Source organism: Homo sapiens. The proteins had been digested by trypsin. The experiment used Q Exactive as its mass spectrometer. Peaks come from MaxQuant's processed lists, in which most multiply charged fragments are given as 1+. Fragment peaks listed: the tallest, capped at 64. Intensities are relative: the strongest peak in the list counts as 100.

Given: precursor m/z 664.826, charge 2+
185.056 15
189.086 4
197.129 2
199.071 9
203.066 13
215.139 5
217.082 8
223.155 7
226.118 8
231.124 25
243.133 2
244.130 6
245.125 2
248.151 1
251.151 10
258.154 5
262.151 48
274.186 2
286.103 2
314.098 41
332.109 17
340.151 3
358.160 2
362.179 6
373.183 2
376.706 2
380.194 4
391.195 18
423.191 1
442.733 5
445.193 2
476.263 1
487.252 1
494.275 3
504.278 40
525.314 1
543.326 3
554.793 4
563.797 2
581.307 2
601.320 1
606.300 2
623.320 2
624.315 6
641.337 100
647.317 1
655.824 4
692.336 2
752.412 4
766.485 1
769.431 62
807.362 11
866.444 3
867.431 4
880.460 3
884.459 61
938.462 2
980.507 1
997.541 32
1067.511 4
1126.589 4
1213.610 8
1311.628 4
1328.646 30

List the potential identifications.
1. DSELDKHLESR (confident)

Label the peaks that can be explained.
{"185.056": "b2-H2O", "189.086": "int(SE-CO)", "199.071": "int(SE-H2O)", "203.066": "b2", "215.139": "int(EL-CO)", "217.082": "int(SE)", "223.155": "int(HL-CO)", "243.133": "int(EL)", "244.130": "int(DK)", "245.125": "y2-NH3", "251.151": "int(HL)", "262.151": "y2", "314.098": "b3-H2O", "332.109": "b3", "340.151": "int(ELD-H2O)", "358.160": "int(ELD)", "373.183": "y3-H2O", "376.706": "y6-NH3^2", "380.194": "int(HLE)", "391.195": "y3", "442.733": "y7^2", "445.193": "b4", "487.252": "y4-NH3", "494.275": "int(LDKH)", "504.278": "y4", "554.793": "y9-H2O^2", "563.797": "y9^2", "624.315": "y5-NH3", "641.337": "y5", "655.824": "p-H2O^2", "752.412": "y6-NH3", "769.431": "y6", "807.362": "b7-H2O", "866.444": "y7-H2O", "867.431": "y7-NH3", "884.459": "y7", "938.462": "b8", "997.541": "y8", "1067.511": "b9", "1126.589": "y9", "1213.610": "y10", "1328.646": "p"}

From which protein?
Protein phosphatase 1B (PPM1B, O75688), residues 309 to 319.